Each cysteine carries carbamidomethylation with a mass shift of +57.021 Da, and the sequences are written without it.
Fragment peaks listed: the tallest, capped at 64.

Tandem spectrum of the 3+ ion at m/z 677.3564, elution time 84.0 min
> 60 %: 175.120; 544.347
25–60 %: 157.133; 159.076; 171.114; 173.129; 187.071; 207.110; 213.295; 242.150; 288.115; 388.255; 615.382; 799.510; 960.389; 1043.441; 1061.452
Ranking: {"DATYDSHAVTVAALAGVLQK": 0.90}
Mods: none | Formula: C89H144N24O30 | Calculated monoisotopic mass: 2029.0480 Da | Order taken from the database: D1-A2, Y4-V9, V11-A12, A13-L14, G16-V17, L18-K20
What each peak is: 159.076 [a2], 171.114 [AV internal], 187.071 [b2], 242.150 [LQ internal], 288.115 [b3], 388.255 [y3], 544.347 [y5], 615.382 [y6], 799.510 [y8], 960.389 [b9], 1043.441 [b10-H2O], 1061.452 [b10]

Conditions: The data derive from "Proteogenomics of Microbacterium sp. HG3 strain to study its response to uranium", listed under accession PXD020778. Sample origin: Microbacterium sp. Sample details: strain: HG3. The peptides result from digestion with trypsin. Instrument = Q Exactive HF.